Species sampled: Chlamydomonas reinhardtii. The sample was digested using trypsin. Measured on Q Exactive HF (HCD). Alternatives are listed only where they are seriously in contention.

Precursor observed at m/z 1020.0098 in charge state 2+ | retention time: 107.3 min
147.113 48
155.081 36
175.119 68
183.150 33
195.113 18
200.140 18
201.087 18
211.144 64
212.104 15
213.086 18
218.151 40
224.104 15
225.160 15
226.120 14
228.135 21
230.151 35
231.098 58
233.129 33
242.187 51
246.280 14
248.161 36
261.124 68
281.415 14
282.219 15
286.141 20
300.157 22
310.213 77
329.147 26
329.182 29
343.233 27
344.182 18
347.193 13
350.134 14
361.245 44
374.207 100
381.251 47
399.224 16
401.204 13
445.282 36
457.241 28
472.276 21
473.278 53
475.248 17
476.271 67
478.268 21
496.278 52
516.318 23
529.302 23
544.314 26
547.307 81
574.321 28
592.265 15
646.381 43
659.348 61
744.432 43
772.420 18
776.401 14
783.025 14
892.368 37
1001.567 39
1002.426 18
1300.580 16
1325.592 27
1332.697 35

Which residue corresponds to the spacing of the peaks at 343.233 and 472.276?
The residue matching the gap of 129.043 is glutamate (E), residue mass 129.043.

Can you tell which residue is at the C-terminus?
K, lysine.

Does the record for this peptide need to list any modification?
No, nothing to report.

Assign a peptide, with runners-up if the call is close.
* LKTELEGYEAEAMVQEAK (prob. 0.99)

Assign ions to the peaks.
| m/z | ion |
|---|---|
| 242.187 | b(2) |
| 147.113 | y(1) |
| 218.151 | y(2) |
| 329.182 | y(3)-H2O |
| 574.321 | y(5) |
| 457.241 | y(4)-H2O |
| 1325.592 | y(12) |
| 343.233 | b(3) |
| 472.276 | b(4) |
| 200.140 | y(2)-H2O |
| 475.248 | y(4) |
| 225.160 | b(2)-NH3 |
| 776.401 | y(7) |
| 347.193 | y(3) |

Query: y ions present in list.
y1, y2, y3, y4, y5, y7 and y12.

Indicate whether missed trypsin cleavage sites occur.
1; cleavage was missed after K2.

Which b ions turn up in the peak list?
b2, b3 and b4.

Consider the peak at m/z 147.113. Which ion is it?
The ion y(1) gives the peak at m/z 147.113; it corresponds to the last residue (K), charge 1+.